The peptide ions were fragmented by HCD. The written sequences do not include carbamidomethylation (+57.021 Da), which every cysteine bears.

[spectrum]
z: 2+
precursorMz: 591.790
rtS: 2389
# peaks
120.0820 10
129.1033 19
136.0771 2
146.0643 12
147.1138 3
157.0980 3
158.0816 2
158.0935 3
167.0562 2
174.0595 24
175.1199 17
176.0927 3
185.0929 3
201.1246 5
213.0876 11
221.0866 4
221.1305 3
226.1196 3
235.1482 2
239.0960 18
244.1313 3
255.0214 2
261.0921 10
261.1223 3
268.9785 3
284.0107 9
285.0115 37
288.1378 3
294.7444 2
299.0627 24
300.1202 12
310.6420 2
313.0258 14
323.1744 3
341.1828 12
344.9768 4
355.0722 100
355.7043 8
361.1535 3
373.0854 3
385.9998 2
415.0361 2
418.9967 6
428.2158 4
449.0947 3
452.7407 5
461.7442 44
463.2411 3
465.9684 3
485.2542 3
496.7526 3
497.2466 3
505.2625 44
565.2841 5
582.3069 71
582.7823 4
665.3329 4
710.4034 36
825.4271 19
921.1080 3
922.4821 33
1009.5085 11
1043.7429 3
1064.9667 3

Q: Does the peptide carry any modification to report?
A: Modified: yes (acetylation on the N-terminus).

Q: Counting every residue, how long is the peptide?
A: Length: 9 residues.

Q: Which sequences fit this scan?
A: [Acetyl]-MSPDKPYFR (99%)

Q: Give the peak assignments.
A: immonium F = 120.0820 | immonium Y = 136.0771 | a1 = 146.0643 | internal-SP-28 = 157.0980 | y1-17 = 158.0935 | b1 = 174.0595 | y1 = 175.1199 | internal-SP = 185.0929 | internal-PD = 213.0876 | internal-DK = 244.1313 | b2 = 261.0921 | internal-SPD = 300.1202 | internal-PDK = 341.1828 | y5^2 = 355.7043 | internal-SPDK = 428.2158 | y7-18^2 = 452.7407 | y7^2 = 461.7442 | y3 = 485.2542 | y8-17^2 = 496.7526 | y8^2 = 505.2625 | y4-17 = 565.2841 | y4 = 582.3069 | p-18^2 = 582.7823 | y5 = 710.4034 | y6 = 825.4271 | y7 = 922.4821 | y8 = 1009.5085

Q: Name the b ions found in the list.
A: b1 and b2.

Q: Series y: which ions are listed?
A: y1, y3, y4, y5, y6, y7 and y8.

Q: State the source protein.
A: Cell cycle checkpoint protein RAD1 (RAD1, O60671), residues 181 to 189.

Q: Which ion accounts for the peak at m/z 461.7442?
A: The signal at m/z 461.7442 is annotated y7^2: the last 7 residues (PDKPYFR), charge 2+.